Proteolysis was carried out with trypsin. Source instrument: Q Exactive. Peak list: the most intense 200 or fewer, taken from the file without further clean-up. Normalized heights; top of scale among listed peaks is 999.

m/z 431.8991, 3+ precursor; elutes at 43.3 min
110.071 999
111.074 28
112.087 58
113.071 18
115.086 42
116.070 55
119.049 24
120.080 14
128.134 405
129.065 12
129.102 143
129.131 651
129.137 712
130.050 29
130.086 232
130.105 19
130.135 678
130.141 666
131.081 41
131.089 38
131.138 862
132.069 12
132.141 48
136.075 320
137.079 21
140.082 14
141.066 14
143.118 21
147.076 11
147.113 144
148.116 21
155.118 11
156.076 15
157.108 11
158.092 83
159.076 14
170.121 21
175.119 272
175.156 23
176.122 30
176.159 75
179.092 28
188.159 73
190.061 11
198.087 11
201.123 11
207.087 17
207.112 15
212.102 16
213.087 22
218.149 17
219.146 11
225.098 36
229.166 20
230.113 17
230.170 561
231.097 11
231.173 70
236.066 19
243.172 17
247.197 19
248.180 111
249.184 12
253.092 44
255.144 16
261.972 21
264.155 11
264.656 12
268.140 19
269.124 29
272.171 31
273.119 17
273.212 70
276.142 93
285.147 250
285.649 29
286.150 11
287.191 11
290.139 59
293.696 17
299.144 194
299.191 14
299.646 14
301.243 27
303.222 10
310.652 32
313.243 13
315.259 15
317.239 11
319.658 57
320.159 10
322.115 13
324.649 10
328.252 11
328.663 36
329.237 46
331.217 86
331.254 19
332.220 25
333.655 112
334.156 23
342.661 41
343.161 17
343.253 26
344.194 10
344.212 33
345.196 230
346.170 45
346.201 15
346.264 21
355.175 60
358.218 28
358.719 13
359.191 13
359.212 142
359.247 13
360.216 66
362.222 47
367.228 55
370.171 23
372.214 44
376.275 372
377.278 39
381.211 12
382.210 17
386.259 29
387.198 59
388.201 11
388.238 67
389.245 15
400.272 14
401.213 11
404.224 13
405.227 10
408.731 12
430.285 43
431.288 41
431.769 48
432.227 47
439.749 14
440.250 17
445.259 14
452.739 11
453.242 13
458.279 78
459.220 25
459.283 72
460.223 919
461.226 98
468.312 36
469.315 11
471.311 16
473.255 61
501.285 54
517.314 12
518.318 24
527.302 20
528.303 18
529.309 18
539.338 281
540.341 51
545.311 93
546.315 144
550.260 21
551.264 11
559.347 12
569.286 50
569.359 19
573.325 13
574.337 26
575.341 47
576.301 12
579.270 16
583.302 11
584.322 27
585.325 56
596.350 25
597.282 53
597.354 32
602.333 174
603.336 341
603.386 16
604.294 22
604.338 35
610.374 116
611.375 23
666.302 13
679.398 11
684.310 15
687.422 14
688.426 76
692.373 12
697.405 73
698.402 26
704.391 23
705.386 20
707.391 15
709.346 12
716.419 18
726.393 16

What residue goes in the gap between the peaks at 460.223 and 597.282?
Observed difference: 137.059. Matching residue: histidine (H). Residue mass: 137.059.

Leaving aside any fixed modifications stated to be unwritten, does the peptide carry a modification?
Yes, report a TMT 6/10/11-plex tag on the N-terminus, deamidation on N1 and a TMT 6/10/11-plex tag on K7.

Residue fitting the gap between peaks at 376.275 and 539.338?
Here the gap is 163.063, a match for tyrosine (Y) with its residue mass of 163.063.

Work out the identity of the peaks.
376.275  y1 +K[TMT6plex]
539.338  y2 +Y
610.374  y3 +A
697.405  y4 +S
345.196  b1 +[TMT6plex]-N[Deamidated]
460.223  b2 +D
597.282  b3 +H
299.144  b3 2+
684.310  b4 +S
342.661  b4 2+
359.247  y1-NH3
679.398  y4-H2O
408.731  y5-H2O 2+
579.270  b3-H2O
290.139  b3-H2O 2+
666.302  b4-H2O
333.655  b4-H2O 2+
569.286  a3
131.081  SA-CO internal
141.066  SA-H2O internal
159.076  SA internal
207.087  HS-H2O internal
225.098  HS internal
253.092  DH internal
110.071  immonium H
136.075  immonium Y
230.170  tag ion
128.134  tag reporter
129.131  tag reporter
129.137  tag reporter
130.135  tag reporter
130.141  tag reporter
131.138  tag reporter
111.074  immonium H isotope
132.141  tag reporter isotope
137.079  immonium Y isotope
231.173  tag ion isotope
299.646  b3 2+ isotope
334.156  b4-H2O 2+ isotope
343.161  b4 2+ isotope
346.201  b1 isotope
377.278  y1 isotope
461.226  b2 isotope
540.341  y2 isotope
611.375  y3 isotope
698.402  y4 isotope

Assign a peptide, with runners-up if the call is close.
[TMT6plex]-N[Deamidated]DHSAYK[TMT6plex]
Reliability: 0.99

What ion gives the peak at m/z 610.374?
What appears at m/z 610.374 is y3, namely the last 3 residues (AYK), charge 1+.

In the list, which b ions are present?
b1, b2, b3 and b4.

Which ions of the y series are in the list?
y1, y2, y3 and y4.